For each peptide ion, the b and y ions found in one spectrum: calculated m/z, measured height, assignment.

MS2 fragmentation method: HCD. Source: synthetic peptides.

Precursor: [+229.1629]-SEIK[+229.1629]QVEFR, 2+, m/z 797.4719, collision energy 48
[175.119, 0.57] = y1 / [317.202, 0.34] = b1 / [322.187, 0.63] = y2 / [446.245, 1.00] = b2 / [451.230, 0.05] = y3 / [458.797, 0.05] = b4++ /
[522.826, 0.12] = b5++ / [550.298, 0.06] = y4 / [559.329, 0.33] = b3 / [572.361, 0.03] = b6++ / [636.882, 0.03] = b7++ / [678.357, 0.04] = y5 /
[916.587, 0.03] = b4 / [1044.645, 0.02] = b5

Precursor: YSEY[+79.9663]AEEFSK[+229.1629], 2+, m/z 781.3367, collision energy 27
[376.276, 0.81] = y1 / [380.145, 0.14] = b3 / [463.308, 1.00] = y2 / [610.376, 0.88] = y3 / [623.175, 0.27] = b4 / [656.289, 0.10] = y8++ /
[694.212, 0.15] = b5 / [699.805, 0.08] = y9++ / [739.419, 0.71] = y4 / [823.255, 0.15] = b6 / [868.461, 0.45] = y5 / [939.498, 0.37] = y6 /
[952.297, 0.11] = b7 / [1182.528, 0.13] = y7

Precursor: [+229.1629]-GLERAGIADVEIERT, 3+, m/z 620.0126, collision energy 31
[120.066, 0.02] = y1 / [276.167, 0.18] = y2 / [343.213, 0.13] = b4++ / [378.732, 0.02] = b5++ / [400.276, 0.03] = b2 / [405.209, 0.04] = y3 /
[407.243, 0.02] = b6++ / [463.785, 0.03] = b7++ / [499.303, 0.04] = b8++ / [518.293, 0.16] = y4 / [529.318, 0.10] = b3 / [556.817, 1.00] = b9++ /
[606.351, 0.14] = b10++ / [647.336, 0.11] = y5 / [665.360, 0.09] = y12++ / [670.872, 0.52] = b11++ / [727.414, 0.16] = b12++ / [746.404, 0.38] = y6 /
[791.936, 0.23] = b13++ / [861.431, 0.12] = y7 / [932.468, 0.12] = y8 / [1173.611, 0.03] = y11